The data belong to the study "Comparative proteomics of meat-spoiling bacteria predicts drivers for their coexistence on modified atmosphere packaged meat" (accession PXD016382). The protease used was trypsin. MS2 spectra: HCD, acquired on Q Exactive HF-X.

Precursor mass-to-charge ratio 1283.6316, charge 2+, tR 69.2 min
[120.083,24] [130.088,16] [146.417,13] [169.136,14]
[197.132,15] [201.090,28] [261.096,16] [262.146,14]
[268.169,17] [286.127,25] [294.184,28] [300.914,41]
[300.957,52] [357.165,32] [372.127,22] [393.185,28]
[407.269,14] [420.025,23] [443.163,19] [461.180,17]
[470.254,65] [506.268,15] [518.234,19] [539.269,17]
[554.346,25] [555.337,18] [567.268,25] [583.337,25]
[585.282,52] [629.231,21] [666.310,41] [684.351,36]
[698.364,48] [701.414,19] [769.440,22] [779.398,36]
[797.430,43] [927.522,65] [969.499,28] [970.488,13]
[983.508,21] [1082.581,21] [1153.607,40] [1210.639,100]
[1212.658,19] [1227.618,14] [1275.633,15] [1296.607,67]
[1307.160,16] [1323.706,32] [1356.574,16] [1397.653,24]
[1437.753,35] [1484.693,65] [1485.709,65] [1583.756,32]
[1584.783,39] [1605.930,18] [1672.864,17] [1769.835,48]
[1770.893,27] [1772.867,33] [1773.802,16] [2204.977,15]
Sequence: LPGMALDVWVSTPSFADIC[Carbamidomethyl]LMDK
ID confidence: fairly confident, 90%
Not ruled out: none
Elemental formula: C115H180N26O34S3 | Calculated monoisotopic mass: 2565.2317 Da | Precursor error: +6.6 ppm | Share of listed intensity explained: 44% | Cleavages seen: 15 of 22 | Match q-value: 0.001 | Protein: D-alanine--D-alanyl carrier protein ligase (dltA, A0A1D2LZF9) | Organism: Brochothrix thermosphacta | Observed mass: 2565.249 Da | Order not fixed by the main ion series: L1-G3, M4-A5, P13-A16, D22-K23
Peak identities:
| m/z | ion |
|---|---|
| 262.146 | y2 |
| 393.185 | y3 |
| 506.268 | y4 |
| 666.310 | y5 |
| 779.398 | y6 |
| 1296.607 | y11 |
| 1397.653 | y12 |
| 1484.693 | y13 |
| 1583.756 | y14 |
| 1769.835 | y15 |
| 268.169 | b3 |
| 470.254 | b5 |
| 583.337 | b6 |
| 698.364 | b7 |
| 797.430 | b8 |
| 983.508 | b9 |
| 1082.581 | b10 |
| 1672.864 | b16 |
| 130.088 | y1-NH3 |
| 555.337 | a6 |
| 769.440 | a8 |
| 286.127 | int PGM |
| 357.165 | int PGMA |
| 120.083 | imm. F |
| 1485.709 | y13+i |